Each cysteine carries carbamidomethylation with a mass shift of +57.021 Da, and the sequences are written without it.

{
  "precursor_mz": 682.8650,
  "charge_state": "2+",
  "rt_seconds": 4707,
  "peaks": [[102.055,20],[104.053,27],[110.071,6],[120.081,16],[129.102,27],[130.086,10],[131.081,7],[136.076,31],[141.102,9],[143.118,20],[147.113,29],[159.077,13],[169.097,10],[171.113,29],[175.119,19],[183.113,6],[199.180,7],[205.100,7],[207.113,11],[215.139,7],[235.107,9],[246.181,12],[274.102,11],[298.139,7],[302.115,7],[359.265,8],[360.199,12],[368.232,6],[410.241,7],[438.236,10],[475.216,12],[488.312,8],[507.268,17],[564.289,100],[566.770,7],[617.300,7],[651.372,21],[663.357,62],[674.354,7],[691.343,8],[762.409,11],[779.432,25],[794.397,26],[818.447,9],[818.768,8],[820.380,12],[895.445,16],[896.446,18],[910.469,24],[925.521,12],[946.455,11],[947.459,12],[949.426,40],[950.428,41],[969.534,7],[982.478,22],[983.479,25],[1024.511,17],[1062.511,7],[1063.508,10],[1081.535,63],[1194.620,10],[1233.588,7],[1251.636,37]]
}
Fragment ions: imm E 102.055; imm M 104.053; y1-H2O 129.102; y1-NH3 130.086; imm Y 136.076; a2 143.118; y1 147.113; b2 171.113; y2 246.181; y3 359.265; b5-NH3 438.236; y4 488.312; y5 651.372; precursor-NH3++ 674.354; y6-NH3 762.409; y6 779.432; y7 910.469; y8 1024.511; y9 1081.535; y10 1194.620; y11 1251.636
What it could be:
- IGLGNMQYELVK, 0.99
PTMs: none
Molecular formula: C61H101N15O18S
Theoretical neutral mass: 1363.7170 Da
Bond coverage: 11 of 11
Residues the ladder does not order: none
Another precursor seems to contribute: YADKNVEEISTMVGFANR, charge 3, m/z 682.00; its peaks: y1 175.119; b2 235.107; y3 360.199; y4 507.268; y5 564.289; y6 663.357; b6 691.343; y7 794.397; b7 820.380; y8 895.445; b8 949.426; y9 982.478; b9 1062.511

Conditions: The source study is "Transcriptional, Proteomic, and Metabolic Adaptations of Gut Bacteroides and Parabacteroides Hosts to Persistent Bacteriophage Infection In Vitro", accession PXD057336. Digest: trypsin. Setup: Orbitrap Exploris 480, HCD.